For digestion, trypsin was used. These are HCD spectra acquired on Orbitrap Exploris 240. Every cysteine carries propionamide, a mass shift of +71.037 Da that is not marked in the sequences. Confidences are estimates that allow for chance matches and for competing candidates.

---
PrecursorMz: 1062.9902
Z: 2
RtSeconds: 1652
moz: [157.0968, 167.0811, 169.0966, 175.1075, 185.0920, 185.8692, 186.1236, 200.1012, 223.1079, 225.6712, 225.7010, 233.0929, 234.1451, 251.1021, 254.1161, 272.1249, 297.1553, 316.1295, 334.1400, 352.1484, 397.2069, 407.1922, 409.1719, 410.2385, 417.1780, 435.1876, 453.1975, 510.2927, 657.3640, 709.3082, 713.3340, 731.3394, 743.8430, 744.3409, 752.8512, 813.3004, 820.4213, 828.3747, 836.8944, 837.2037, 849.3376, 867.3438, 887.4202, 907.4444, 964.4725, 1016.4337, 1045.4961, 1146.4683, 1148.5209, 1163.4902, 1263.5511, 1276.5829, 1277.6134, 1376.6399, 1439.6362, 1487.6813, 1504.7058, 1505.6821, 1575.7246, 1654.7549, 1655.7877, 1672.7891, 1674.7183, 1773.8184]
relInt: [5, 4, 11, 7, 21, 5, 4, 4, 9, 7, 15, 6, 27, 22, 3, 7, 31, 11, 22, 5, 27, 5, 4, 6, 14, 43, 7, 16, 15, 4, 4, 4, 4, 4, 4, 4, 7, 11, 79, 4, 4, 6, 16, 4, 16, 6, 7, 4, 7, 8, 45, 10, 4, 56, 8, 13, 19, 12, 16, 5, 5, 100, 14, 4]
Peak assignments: {"y2": 234.1451, "y3": 397.2069, "y4": 510.2927, "y5": 657.3640, "y6": 820.4213, "y7": 907.4444, "y8": 964.4725, "y10": 1148.5209, "y11": 1263.5511, "y12": 1376.6399, "y13": 1504.7058, "y13(2+)": 752.8512, "y14": 1575.7246, "y15": 1672.7891, "y15(2+)": 836.8944, "y16": 1773.8184, "y16(2+)": 887.4202, "b2": 251.1021, "b3": 352.1484, "b4": 453.1975, "y13-NH3": 1487.6813, "y13-H2O(2+)": 743.8430, "y13-NH3(2+)": 744.3409, "y15-H2O": 1654.7549, "y15-NH3(2+)": 828.3747, "b2-H2O": 233.0929, "b3-H2O": 334.1400, "b4-H2O": 435.1876, "b7-H2O": 731.3394, "a2": 223.1079, "internal-PA": 169.0966, "internal-AQ": 200.1012, "internal-PAQ": 297.1553, "internal-PAQL": 410.2385}
Match: YSTTPAQLDSD[-18.0106]GSYFLYSK [low, 60%]; alternatively YSTTPAQLDS[-18.0106]DGSYFLYSK [very low, 20%]; alternatively YSTTPAQLD[-18.0106]SDGSYFLYSK [very low, 10%]
Precursor neutral mass: 2123.966 Da